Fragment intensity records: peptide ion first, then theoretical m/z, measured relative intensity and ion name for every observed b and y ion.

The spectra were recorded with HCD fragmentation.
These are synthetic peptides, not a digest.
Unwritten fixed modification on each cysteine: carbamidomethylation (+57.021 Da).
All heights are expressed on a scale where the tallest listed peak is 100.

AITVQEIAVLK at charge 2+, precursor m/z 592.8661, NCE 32
m/z 800.488 intensité 100 "y7+",
m/z 185.128 intensité 86 "b2+",
m/z 1000.604 intensité 80 "y9+",
m/z 286.176 intensité 48 "b3+",
m/z 672.429 intensité 41 "y6+",
m/z 899.556 intensité 36 "y8+",
m/z 430.302 intensité 35 "y4+",
m/z 260.197 intensité 31 "y2+",
m/z 543.386 intensité 25 "y5+",
m/z 359.265 intensité 22 "y3+",
m/z 147.113 intensité 19 "y1+",
m/z 642.346 intensité 18 "b6+",
m/z 400.747 intensité 10 "y7++",
m/z 385.245 intensité 5 "b4+",
m/z 450.282 intensité 5 "y8++",
m/z 513.303 intensité 5 "b5+",
m/z 500.806 intensité 2 "y9++",
m/z 755.430 intensité 2 "b7+",
m/z 826.467 intensité 1 "b8+"

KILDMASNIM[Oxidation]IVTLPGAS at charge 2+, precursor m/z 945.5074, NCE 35
m/z 331.161 intensité 100 "y4+",
m/z 986.534 intensité 15 "b9+",
m/z 1133.569 intensité 14 "b10+",
m/z 873.450 intensité 11 "b8+",
m/z 567.288 intensité 9 "b10++",
m/z 444.245 intensité 7 "y5+",
m/z 493.771 intensité 6 "b9++",
m/z 672.375 intensité 6 "b6+",
m/z 1246.653 intensité 5 "b11+",
m/z 177.087 intensité 4 "y2+",
m/z 234.108 intensité 4 "y3+",
m/z 470.297 intensité 4 "b4+",
m/z 601.338 intensité 4 "b5+",
m/z 623.830 intensité 4 "b11++",
m/z 759.407 intensité 4 "b7+",
m/z 242.186 intensité 3 "b2+",
m/z 355.270 intensité 3 "b3+",
m/z 106.050 intensité 2 "y1+",
m/z 723.888 intensité 2 "b13++",
m/z 1345.722 intensité 2 "b12+"

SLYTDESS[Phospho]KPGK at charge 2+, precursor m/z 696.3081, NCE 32
m/z 201.123 intensité 100 "b2+",
m/z 301.187 intensité 86 "y3+",
m/z 596.250 intensité 39 "y10++",
m/z 1028.430 intensité 39 "y9+",
m/z 147.113 intensité 33 "y1+",
m/z 364.187 intensité 32 "b3+",
m/z 927.382 intensité 26 "y8+",
m/z 1191.493 intensité 23 "y10+",
m/z 429.282 intensité 17 "y4+",
m/z 204.134 intensité 13 "y2+",
m/z 514.718 intensité 13 "y9++",
m/z 580.261 intensité 11 "b5+",
m/z 465.234 intensité 10 "b4+",
m/z 464.195 intensité 6 "y8++",
m/z 709.304 intensité 6 "b6+"

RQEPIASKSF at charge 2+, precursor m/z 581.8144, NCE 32
m/z 782.416 intensité 100 "b7+",
m/z 695.383 intensité 88 "b6+",
m/z 499.275 intensité 72 "b9++",
m/z 624.346 intensité 61 "b5+",
m/z 910.510 intensité 44 "b8+",
m/z 414.210 intensité 30 "b3+",
m/z 253.118 intensité 21 "y2+",
m/z 166.086 intensité 19 "y1+",
m/z 381.213 intensité 15 "y3+",
m/z 468.245 intensité 11 "y4+"

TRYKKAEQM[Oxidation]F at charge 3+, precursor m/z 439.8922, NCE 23
m/z 576.795 intensité 100 "b9++",
m/z 166.086 intensité 25 "y1+",
m/z 503.277 intensité 23 "b8++",
m/z 439.248 intensité 8 "b7++",
m/z 313.122 intensité 6 "y2+",
m/z 339.208 intensité 4 "b5++",
m/z 374.727 intensité 2 "b6++",
m/z 549.314 intensité 2 "b4+"

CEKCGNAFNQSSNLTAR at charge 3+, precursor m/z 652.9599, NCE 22
m/z 748.395 intensité 100 "y7+",
m/z 661.363 intensité 60 "y6+",
m/z 605.242 intensité 55 "b10++",
m/z 990.496 intensité 51 "y9+",
m/z 876.453 intensité 49 "y8+",
m/z 541.213 intensité 45 "b9++",
m/z 648.758 intensité 34 "b11++",
m/z 820.308 intensité 32 "b7+",
m/z 484.192 intensité 30 "b8++",
m/z 967.376 intensité 28 "b8+",
m/z 495.752 intensité 26 "y9++",
m/z 410.657 intensité 25 "b7++",
m/z 569.286 intensité 21 "y10++",
m/z 347.204 intensité 17 "y3+",
m/z 574.331 intensité 15 "y5+",
m/z 834.400 intensité 13 "y15++",
m/z 438.730 intensité 11 "y8++",
m/z 749.271 intensité 11 "b6+",
m/z 1081.419 intensité 11 "b9+",
m/z 246.156 intensité 9 "y2+",
m/z 460.288 intensité 9 "y4+",
m/z 805.838 intensité 9 "b14++",
m/z 290.081 intensité 8 "b2+",
m/z 175.119 intensité 6 "y1+",
m/z 1137.565 intensité 6 "y10+",
m/z 604.805 intensité 4 "y11++",
m/z 856.362 intensité 4 "b15++",
m/z 375.139 intensité 2 "b6++"

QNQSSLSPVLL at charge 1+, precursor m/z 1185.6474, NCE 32
m/z 243.109 intensité 100 "b2+",
m/z 441.307 intensité 92 "y4+",
m/z 745.348 intensité 85 "b7+",
m/z 528.339 intensité 54 "y5+",
m/z 458.199 intensité 50 "b4+",
m/z 371.167 intensité 40 "b3+",
m/z 245.186 intensité 29 "y2+"

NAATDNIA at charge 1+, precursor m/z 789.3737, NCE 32
m/z 186.087 intensité 100 "b2+",
m/z 257.124 intensité 89 "b3+",
m/z 700.326 intensité 42 "b7+",
m/z 587.242 intensité 38 "b6+",
m/z 358.172 intensité 36 "b4+",
m/z 473.199 intensité 33 "b5+"

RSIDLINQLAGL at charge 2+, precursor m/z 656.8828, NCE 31
m/z 940.521 intensité 100 "b8+",
m/z 698.420 intensité 87 "b6+",
m/z 470.764 intensité 57 "b8++",
m/z 585.336 intensité 53 "b5+",
m/z 406.735 intensité 33 "b7++",
m/z 189.123 intensité 29 "y2+",
m/z 812.462 intensité 29 "b7+",
m/z 1053.605 intensité 29 "b9+",
m/z 349.713 intensité 26 "b6++",
m/z 1124.642 intensité 19 "b10+",
m/z 527.306 intensité 18 "b9++",
m/z 132.102 intensité 16 "y1+",
m/z 260.160 intensité 15 "y3+",
m/z 472.251 intensité 15 "b4+",
m/z 1181.664 intensité 13 "b11+",
m/z 373.245 intensité 5 "y4+",
m/z 357.224 intensité 3 "b3+"

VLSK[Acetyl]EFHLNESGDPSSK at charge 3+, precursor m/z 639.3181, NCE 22
m/z 852.397 intensité 100 "y15++",
m/z 213.160 intensité 17 "b2+",
m/z 418.230 intensité 15 "y4+",
m/z 749.862 intensité 12 "b13++",
m/z 908.939 intensité 9 "y16++",
m/z 808.881 intensité 8 "y14++",
m/z 723.828 intensité 5 "y13++",
m/z 659.307 intensité 4 "y12++",
m/z 620.322 intensité 3 "b10++",
m/z 677.310 intensité 3 "y7+",
m/z 300.192 intensité 2 "b3+",
m/z 585.773 intensité 2 "y11++",
m/z 663.838 intensité 2 "b11++",
m/z 806.353 intensité 2 "y8+",
m/z 920.396 intensité 2 "y9+",
m/z 590.278 intensité 1 "y6+",
m/z 599.340 intensité 1 "b5+",
m/z 1033.480 intensité 1 "y10+"